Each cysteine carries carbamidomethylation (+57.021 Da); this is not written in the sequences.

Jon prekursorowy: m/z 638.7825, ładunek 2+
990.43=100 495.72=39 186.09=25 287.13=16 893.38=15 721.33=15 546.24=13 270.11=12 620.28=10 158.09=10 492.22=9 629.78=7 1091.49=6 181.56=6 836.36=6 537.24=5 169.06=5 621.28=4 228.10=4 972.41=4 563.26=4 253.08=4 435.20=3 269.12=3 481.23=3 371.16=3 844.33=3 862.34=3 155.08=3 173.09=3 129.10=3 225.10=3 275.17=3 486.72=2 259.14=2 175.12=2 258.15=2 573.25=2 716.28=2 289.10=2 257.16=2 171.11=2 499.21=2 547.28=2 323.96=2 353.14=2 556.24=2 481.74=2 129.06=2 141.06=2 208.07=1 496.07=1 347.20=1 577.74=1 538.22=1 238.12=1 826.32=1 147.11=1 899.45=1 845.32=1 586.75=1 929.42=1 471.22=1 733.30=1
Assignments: y1 147.11, y2 275.17, y3 435.20, y4 492.22, y5 563.26, y6 620.28, y7 721.33, y8 836.36, y9 893.38, y10 990.43, y10^2 495.72, y11 1091.49, y11^2 546.24, b2 186.09, b3 287.13, b6 556.24, y1-H2O 129.10, y2-H2O 257.16, y2-NH3 258.15, y10-H2O 972.41, y11-H2O^2 537.24, y12-NH3^2 573.25, b2-NH3 169.06, b3-H2O 269.12, b3-NH3 270.11, b6-H2O 538.22, a2 158.09, a3 259.14, precursor-H2O^2 629.78, int GA 129.06, int CQ 289.10, int TPGD 371.16
Sequences that fit:
  NATPGDTGAGCQK [99%]
Modified residues: only the fixed ones
Protein: Mucin-5AC (MUC5AC, P98088)
Location: 813-825
Observed mass: 1275.550 Da

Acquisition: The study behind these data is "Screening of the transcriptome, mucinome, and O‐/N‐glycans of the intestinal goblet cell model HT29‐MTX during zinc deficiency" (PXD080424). The sample under study is from Homo sapiens. The proteins had been digested by trypsin. MS2 spectra: HCD, acquired on Orbitrap Eclipse.